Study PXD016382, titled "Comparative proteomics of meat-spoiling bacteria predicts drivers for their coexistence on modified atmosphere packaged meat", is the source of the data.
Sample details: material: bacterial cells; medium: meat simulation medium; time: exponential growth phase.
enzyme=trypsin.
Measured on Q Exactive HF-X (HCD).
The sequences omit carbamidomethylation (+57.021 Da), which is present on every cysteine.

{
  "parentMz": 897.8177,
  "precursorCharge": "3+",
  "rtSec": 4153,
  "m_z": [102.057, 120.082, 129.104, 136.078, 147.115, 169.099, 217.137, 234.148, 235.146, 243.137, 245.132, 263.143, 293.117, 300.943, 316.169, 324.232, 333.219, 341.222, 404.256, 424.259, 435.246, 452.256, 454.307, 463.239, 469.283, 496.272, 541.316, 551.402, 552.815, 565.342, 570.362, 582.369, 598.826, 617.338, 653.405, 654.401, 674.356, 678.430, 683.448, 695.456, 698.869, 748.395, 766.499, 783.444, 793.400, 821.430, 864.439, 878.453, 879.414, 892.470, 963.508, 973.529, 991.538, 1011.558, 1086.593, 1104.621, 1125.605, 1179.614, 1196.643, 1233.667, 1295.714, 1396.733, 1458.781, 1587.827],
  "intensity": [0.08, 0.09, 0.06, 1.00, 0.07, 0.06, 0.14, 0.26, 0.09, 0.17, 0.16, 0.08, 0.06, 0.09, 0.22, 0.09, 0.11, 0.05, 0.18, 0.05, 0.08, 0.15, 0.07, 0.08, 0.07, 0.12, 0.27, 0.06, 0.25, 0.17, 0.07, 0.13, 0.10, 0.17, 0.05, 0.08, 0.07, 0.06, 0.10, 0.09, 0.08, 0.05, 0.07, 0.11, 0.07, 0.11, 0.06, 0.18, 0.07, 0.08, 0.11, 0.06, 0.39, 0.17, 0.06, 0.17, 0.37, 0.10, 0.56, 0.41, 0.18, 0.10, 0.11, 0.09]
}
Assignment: FPAFSTGIGLIEYVANLDEIHAVSK (50%) or PFAFSTGIGLIEYVANLDEIHAVSK (50%)
Two adjacent residues could be the other way round.
Annotation for the leading candidate:
102.057,immonium E
120.082,immonium F
129.104,y1-H2O+
136.078,immonium Y
147.115,y1+
169.099,int(PA)
217.137,a2+
234.148,y2+
235.146,int(YV-CO)
243.137,int(IE)
245.132,b2+
263.143,int(YV)
293.117,int(EY)
316.169,b3+
333.219,y3+
341.222,int(GIGL)
404.256,y4+
435.246,a4+
463.239,b4+
541.316,y5+
598.826,y11++
654.401,y6+
783.444,y7+
821.430,b8+
878.453,b9+
973.529,b10-H2O+
991.538,b10+
1011.558,y9+
1104.621,b11+
1125.605,y10+
1179.614,y11-NH3+
1196.643,y11+
1233.667,b12+
1295.714,y12+
1396.733,b13+
1458.781,y13+
1587.827,y14+